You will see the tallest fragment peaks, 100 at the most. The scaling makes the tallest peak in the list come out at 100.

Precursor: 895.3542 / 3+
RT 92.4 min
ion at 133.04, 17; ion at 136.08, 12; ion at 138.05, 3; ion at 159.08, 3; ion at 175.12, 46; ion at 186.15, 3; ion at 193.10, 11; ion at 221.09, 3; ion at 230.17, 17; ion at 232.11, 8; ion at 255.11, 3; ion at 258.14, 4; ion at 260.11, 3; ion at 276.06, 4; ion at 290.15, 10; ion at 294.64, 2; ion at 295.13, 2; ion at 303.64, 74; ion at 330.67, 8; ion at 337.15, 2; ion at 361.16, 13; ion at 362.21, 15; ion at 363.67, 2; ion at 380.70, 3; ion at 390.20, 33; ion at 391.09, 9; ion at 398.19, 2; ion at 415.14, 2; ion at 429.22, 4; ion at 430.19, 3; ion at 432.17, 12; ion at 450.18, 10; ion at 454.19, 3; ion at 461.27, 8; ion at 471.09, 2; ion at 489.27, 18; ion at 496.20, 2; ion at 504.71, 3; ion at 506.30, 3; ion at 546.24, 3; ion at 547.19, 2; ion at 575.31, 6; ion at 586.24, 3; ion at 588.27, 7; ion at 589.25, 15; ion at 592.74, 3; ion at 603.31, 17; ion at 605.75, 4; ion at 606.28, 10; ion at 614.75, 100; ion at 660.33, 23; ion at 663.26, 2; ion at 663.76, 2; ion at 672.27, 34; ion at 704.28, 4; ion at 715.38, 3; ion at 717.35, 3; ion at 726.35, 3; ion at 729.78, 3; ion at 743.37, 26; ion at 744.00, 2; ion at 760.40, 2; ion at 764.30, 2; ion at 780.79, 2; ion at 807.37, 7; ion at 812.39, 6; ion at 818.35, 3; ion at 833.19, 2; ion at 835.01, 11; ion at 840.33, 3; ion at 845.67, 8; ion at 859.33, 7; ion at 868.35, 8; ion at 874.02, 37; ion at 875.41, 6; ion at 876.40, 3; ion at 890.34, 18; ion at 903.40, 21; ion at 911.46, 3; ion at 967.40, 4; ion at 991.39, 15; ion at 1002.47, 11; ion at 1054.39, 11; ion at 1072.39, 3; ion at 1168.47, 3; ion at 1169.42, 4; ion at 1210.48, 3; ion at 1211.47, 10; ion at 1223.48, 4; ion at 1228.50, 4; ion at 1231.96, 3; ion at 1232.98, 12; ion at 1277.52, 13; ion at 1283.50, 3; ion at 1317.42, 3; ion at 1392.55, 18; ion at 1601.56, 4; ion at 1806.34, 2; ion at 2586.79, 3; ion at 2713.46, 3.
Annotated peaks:
* 175.12 = y1+ +R
* 290.15 = y2+ +D
* 606.28 = y4+ +C[+57.0215]R
* 303.64 = y4++
* 361.16 = y5++ +D
* 454.19 = y7++ +GE
* 504.71 = y8++ +T
* 586.24 = y9++ +Y
* 1228.50 = y10+ +G
* 614.75 = y10++
* 672.27 = y11++ +D
* 729.78 = y12++ +D
* 859.33 = y14++ +VC[+57.0215]
* 390.20 = b1+ +[+229.1629]-C[+57.0215]
* 489.27 = b2+ +V
* 603.31 = b3+ +N
* 660.33 = b4+ +G
* 807.37 = b5+ +M[+15.9949]
* 967.40 = b6+ +C[+57.0215]
* 429.22 = y3-NH3+
* 588.27 = y4-H2O+
* 589.25 = y4-NH3+
* 294.64 = y4-H2O++
* 295.13 = y4-NH3++
* 704.28 = y5-NH3+
* 890.34 = y7-NH3+
* 991.39 = y8-NH3+
* 496.20 = y8-NH3++
* 1210.48 = y10-H2O+
* 1211.47 = y10-NH3+
* 605.75 = y10-H2O++
* 663.26 = y11-H2O++
* 663.76 = y11-NH3++
* 1601.56 = y13-NH3+
* 743.37 = b5-CH4SO+
* 903.40 = b6-CH4SO+
* 1002.47 = b7-CH4SO+
* 1277.52 = b9-CH4SO+
* 1392.55 = b10-CH4SO+
* 362.21 = a1+
* 461.27 = a2+
* 575.31 = a3+
* 874.02 = precursor-CH4SO+++
* 159.08 = int. TG
* 193.10 = int. GY-CO
* 221.09 = int. GY
* 232.11 = int. C[+57.0215]V-CO
* 260.11 = int. C[+57.0215]V
* 276.06 = int. C[+57.0215]D
* 391.09 = int. C[+57.0215]DD
* 432.17 = int. DC[+57.0215]R
* 133.04 = imm C(cam)
* 136.08 = imm Y
* 230.17 = cleaved tag
Top hit: [+229.1629]-C[+57.0215]VNGM[+15.9949]C[+57.0215]VC[+57.0215]DDGYTGEDC[+57.0215]RDR
ID confidence: very strong
PTMs: a TMT 6/10/11-plex tag on the N-terminus, carbamidomethylation on C1, oxidation on M5, carbamidomethylation on C6, carbamidomethylation on C8 and carbamidomethylation on C17
Elemental formula: C99[13C]4H163N32[15N]O41S5
Error: +0.6 ppm
Backbone bonds with an ion: 16 of 19
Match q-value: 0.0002
Species: Homo sapiens
Neutral mass: 2683.041 Da

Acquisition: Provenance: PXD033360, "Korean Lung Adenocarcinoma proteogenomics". The sample analysed here came from Homo sapiens. Sample conditions: material: lung tissue; clinical group: never-smoker lung adenocarcinoma without EGFR or ALK alteration; extract: tryptic peptides, high-pH reversed-phase fraction, global proteome; fraction: 4. Digestion protease: trypsin. Fragmentation by HCD; spectra measured on Q Exactive.